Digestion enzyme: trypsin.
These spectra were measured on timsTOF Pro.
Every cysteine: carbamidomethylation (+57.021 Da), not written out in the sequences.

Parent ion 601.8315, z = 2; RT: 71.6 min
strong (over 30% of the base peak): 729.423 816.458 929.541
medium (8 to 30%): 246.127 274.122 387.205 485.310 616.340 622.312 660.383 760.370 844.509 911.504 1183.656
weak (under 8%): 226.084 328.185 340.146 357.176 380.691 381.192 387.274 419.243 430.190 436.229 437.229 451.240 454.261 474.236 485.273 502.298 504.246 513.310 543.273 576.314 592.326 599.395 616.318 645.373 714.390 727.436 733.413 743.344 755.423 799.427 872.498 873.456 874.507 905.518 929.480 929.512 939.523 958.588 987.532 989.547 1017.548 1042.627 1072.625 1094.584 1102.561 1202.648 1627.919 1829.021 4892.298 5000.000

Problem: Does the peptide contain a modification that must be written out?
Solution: Nope.

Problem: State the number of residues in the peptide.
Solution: Residue count: 10.

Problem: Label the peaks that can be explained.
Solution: y_3 at 387.27, y_4 at 502.30, y_5 at 616.34, y_6 at 729.42, y_7 at 816.46, y_8 at 929.54, y_9 at 1042.63, b_2 at 274.12, b_3 at 387.21, b_4 at 474.24, b_8 at 929.48, y_4-NH3 at 485.27, y_7-NH3 at 799.43, a_2 at 246.13, internal DLV at 328.19, internal SLND at 430.19

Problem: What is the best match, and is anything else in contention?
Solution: {"CLLSLNDLVR": "almost certain, 99%"}

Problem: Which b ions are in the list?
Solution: b2, b3, b4 and b8.

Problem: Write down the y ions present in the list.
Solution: y3, y4, y5, y6, y7, y8 and y9.

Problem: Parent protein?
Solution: Histidine ammonia-lyase (EDS130_LOCUS25139, A0A814W319, Adineta ricciae), residues 60 to 69.